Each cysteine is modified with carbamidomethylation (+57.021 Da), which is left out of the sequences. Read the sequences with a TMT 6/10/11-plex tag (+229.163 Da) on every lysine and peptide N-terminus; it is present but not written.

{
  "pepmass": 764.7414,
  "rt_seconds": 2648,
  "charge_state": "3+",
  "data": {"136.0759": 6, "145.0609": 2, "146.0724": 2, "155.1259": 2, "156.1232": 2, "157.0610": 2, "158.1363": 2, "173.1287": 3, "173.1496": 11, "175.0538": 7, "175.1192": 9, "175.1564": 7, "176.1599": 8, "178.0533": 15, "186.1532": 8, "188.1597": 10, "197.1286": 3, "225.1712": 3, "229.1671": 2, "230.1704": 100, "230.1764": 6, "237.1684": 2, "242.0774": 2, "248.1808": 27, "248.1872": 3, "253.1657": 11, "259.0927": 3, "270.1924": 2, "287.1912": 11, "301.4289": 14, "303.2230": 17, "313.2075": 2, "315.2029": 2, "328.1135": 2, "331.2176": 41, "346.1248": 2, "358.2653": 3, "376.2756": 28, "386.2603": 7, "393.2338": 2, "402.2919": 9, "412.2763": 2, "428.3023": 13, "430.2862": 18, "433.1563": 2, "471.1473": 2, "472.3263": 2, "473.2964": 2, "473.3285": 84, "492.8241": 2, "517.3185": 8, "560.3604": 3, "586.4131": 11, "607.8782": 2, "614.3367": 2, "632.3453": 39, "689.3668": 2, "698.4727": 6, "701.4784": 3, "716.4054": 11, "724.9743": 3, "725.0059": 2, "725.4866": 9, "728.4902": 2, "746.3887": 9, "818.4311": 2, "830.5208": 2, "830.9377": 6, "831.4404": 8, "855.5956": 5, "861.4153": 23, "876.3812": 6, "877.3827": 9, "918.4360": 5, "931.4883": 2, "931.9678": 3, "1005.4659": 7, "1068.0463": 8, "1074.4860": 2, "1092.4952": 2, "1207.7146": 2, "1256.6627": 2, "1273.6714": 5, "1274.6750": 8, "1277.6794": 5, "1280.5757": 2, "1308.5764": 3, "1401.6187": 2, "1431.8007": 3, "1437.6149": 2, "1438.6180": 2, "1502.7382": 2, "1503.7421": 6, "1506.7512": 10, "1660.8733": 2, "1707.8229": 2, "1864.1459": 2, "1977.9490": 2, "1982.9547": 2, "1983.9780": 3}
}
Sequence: TVSDGGDGSSSEEIRIPK
Posterior probability: 99%
Modifications: only the fixed ones; Elemental formula: C90[13C]8H164N24[15N]2O36; Calculated mass: 2291.2011 Da; Precursor mass error: +0.6 ppm; Share of listed intensity explained: 63%; Cleavages seen: 15 of 17; Source protein: Contactin-6 (Cntn6, Q9JMB8); Order not shown by the fragments: S11-E12, I14-R15
Ion assignments: {"internal GS": 145.0609, "whole tag": 230.1704, "y2 2+": 237.1684, "internal EE": 259.0927, "internal IR": 270.1924, "a1": 303.2230, "internal SEE-H2O": 328.1135, "b1": 331.2176, "internal SEE": 346.1248, "y1-H2O": 358.2653, "y1": 376.2756, "a2": 402.2919, "b2-H2O": 412.2763, "y5 2+": 428.3023, "b2": 430.2862, "internal SSEE": 433.1563, "y2": 473.3285, "y6 2+": 492.8241, "b3": 517.3185, "y3": 586.4131, "b4-H2O": 614.3367, "b4": 632.3453, "b5": 689.3668, "y11 2+": 716.4054, "y4-NH3": 725.4866, "b6": 746.3887, "y14 2+": 830.9377, "y14 2+ isotope": 831.4404, "y5": 855.5956, "b7": 861.4153, "b8": 918.4360, "y16 2+": 931.9678, "b9": 1005.4659, "b10-H2O": 1074.4860, "b10": 1092.4952, "a12": 1280.5757, "b12": 1308.5764, "y11": 1431.8007, "b13": 1437.6149, "b13 isotope": 1438.6180, "y14": 1660.8733}

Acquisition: The sample was sourced from Mus musculus. Sample conditions: run type: fraction series; material: hippocampus; time: 12 months of age; extract: RIPA-insoluble fraction (8 M urea, 2% SDS); tmt mix: wild type and N40K transgenic; fraction: 33. Digested with trypsin. Instrument: Q Exactive HF; fragmentation: HCD.